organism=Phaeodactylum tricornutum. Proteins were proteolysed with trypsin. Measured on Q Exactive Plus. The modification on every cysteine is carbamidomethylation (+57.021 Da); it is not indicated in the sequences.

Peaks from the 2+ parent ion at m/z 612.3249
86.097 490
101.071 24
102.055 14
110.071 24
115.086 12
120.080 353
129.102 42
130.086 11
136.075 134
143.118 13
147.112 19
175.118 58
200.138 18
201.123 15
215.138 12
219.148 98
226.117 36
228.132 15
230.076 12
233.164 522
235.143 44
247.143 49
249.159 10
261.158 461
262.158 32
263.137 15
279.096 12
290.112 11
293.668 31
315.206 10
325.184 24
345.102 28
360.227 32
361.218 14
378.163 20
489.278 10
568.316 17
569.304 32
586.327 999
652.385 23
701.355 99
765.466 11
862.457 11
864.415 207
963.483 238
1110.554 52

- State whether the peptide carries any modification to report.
  No, there is none to report.

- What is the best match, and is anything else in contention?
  {"IFVYDPQVSR": 0.99}

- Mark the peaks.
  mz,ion
86.097,immonium L/I
101.071,immonium Q
120.080,immonium F
136.075,immonium Y
175.118,y1
200.138,int(QV-CO)
219.148,int(FV-CO)
226.117,int(PQ)
228.132,int(QV)
233.164,a2
235.143,int(VY-CO)
247.143,int(FV)
261.158,b2
263.137,int(VY)
279.096,int(YD)
293.668,y5++
325.184,int(PQV)
360.227,b3
361.218,y3
378.163,int(VYD)
489.278,y4
568.316,y5-H2O
569.304,y5-NH3
586.327,y5
701.355,y6
864.415,y7
963.483,y8
1110.554,y9

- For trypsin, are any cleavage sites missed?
  Zero.

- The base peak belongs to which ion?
  Peak m/z 586.327 -> y5: the last 5 residues (PQVSR), charge 1+.

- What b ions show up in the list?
  b2 and b3.

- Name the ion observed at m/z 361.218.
  Ion y3 is the peak at m/z 361.218: the last 3 residues (VSR), charge 1+.